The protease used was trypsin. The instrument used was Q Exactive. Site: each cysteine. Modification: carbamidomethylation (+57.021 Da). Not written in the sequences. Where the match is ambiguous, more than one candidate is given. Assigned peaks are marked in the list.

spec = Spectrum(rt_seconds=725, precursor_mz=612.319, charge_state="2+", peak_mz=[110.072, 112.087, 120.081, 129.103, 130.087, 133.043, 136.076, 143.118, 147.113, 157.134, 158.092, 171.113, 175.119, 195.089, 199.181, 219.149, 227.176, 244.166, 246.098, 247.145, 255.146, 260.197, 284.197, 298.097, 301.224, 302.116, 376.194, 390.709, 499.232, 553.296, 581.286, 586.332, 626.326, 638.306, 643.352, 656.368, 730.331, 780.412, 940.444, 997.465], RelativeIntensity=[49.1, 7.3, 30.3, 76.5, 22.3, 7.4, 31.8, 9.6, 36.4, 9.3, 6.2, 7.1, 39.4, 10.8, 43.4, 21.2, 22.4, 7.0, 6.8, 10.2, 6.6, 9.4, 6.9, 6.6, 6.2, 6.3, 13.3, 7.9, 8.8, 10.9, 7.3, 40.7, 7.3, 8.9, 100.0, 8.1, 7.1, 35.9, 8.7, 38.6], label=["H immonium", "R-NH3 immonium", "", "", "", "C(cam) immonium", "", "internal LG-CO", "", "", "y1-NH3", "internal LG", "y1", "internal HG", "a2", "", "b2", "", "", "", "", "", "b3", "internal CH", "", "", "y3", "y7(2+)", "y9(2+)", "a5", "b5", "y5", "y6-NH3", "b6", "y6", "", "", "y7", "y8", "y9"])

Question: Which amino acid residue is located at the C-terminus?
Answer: R, that is, arginine.

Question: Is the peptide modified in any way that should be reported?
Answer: Nope.

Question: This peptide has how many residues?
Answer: A total of 11 residues.

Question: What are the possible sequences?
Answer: LLGCHGPLSNR (99%)

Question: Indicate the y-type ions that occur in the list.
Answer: y1, y3, y5, y6, y7, y8 and y9.

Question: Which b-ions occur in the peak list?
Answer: b2, b3, b5 and b6.